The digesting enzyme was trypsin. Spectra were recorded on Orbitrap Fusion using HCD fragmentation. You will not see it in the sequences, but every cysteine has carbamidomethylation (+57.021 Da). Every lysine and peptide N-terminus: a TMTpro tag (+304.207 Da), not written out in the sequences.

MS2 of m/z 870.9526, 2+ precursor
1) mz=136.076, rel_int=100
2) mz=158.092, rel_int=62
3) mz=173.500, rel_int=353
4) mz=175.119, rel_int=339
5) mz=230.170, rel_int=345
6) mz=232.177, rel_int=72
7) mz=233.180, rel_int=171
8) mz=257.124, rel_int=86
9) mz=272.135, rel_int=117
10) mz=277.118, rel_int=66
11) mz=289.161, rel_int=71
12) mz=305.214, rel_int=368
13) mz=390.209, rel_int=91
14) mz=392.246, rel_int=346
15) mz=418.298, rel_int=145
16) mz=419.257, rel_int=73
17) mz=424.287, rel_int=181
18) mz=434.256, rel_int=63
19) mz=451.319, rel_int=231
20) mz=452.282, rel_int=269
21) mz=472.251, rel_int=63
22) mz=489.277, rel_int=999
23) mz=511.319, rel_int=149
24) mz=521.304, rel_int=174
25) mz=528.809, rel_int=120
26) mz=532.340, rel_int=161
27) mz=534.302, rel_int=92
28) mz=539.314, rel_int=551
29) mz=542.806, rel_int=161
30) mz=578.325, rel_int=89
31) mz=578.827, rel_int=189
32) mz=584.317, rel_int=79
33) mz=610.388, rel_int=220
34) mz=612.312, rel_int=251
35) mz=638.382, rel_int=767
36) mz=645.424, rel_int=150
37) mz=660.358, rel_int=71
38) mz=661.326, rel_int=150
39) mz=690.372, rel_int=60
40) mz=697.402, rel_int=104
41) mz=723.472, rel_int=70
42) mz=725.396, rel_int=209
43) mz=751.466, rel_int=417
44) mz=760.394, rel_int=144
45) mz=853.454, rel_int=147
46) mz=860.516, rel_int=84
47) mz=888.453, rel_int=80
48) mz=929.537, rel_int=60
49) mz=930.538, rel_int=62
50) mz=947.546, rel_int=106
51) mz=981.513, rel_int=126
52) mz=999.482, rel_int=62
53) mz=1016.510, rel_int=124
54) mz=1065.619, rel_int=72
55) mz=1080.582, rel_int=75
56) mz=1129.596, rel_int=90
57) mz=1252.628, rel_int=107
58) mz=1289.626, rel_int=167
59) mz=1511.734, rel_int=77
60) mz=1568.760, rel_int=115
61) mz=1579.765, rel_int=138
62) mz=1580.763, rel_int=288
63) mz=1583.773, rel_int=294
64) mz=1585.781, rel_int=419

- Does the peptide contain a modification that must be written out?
  Nope.

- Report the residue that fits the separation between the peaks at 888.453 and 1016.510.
  The gap comes to 128.057. The residue that fits is glutamine (Q), residue mass 128.059.

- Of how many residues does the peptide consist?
  12 residues.

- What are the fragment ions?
  175.119: y1 +R | 289.161: y2 +N | 390.209: y3 +T | 489.277: y4 +V | 661.326: y6 +GD | 760.394: y7 +V | 888.453: y8 +Q | 1016.510: y9 +Q | 1129.596: y10 +I | 1289.626: y11 +C | 452.282: b1 +F | 612.312: b2 +C | 725.396: b3 +I | 853.454: b4 +Q | 981.513: b5 +Q | 1080.582: b6 +V | 1252.628: b8 +GD | 158.092: y1-17 | 272.135: y2-17 | 472.251: y4-17 | 999.482: y9-17 | 424.287: a1 | 584.317: a2 | 697.402: a3 | 305.214: intact tag

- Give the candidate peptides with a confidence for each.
  FCIQQVGDVTNR
P(correct): 99%

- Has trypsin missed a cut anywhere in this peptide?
  None were missed.

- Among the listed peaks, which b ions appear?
  b1, b2, b3, b4, b5, b6 and b8.

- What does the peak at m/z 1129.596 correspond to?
  That peak, m/z 1129.596, is y10: the last 10 residues (IQQVGDVTNR), charge 1+.

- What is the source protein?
  Receptor-type tyrosine-protein phosphatase alpha (Ptpra, Q03348), residues 377 to 388 (shared; other genes: 2).